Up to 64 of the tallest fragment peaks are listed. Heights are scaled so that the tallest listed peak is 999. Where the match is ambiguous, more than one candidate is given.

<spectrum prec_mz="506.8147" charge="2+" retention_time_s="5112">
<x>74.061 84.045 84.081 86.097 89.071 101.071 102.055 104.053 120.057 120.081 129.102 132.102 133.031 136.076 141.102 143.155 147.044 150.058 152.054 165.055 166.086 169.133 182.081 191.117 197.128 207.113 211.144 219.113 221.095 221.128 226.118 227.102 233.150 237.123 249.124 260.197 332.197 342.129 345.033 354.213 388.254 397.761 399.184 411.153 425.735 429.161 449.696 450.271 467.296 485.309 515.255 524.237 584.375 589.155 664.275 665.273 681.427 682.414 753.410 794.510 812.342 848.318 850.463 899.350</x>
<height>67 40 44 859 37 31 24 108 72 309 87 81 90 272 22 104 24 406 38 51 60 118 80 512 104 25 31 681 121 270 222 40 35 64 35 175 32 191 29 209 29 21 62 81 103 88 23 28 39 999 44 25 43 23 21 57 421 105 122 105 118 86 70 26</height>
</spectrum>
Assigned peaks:
* 132.102 = y1
* 260.197 = y2
* 388.254 = y3
* 485.309 = y4
* 584.375 = y5
* 681.427 = y6
* 794.510 = y7
* 397.761 = y7++
* 219.113 = b2
* 332.197 = b3
* 467.296 = y4-H2O
* 191.117 = a2
* 169.133 = internal PV-CO
* 197.128 = internal PV
* 211.144 = internal LP
* 226.118 = internal PQ
* 354.213 = internal PQK
* 84.045 = imm(Q-NH3)
* 84.081 = imm(K-NH3)
* 86.097 = imm(L/I)
* 101.071 = imm(Q)
* 120.081 = imm(F)
Top candidate: AFLPVPQKI
ID confidence: high
Molecular formula: C50H81N11O11 | Theoretical neutral mass: 1011.6117 Da | Explained intensity: 60% | Backbone bonds with an ion: 7 of 8 | Protein: Secretion-regulating guanine nucleotide exchange factor (SERGEF, Q9UGK8) | Protein positions: 249-257 | Taxon: Homo sapiens | Measured neutral mass: 1011.615 Da

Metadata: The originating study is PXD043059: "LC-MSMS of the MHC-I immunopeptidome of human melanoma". The sample was sourced from Homo sapiens. The sample: extract: MHC class I immunoprecipitated peptides. The samples were not digested with a protease. Mass spectrometer used: orbitrap.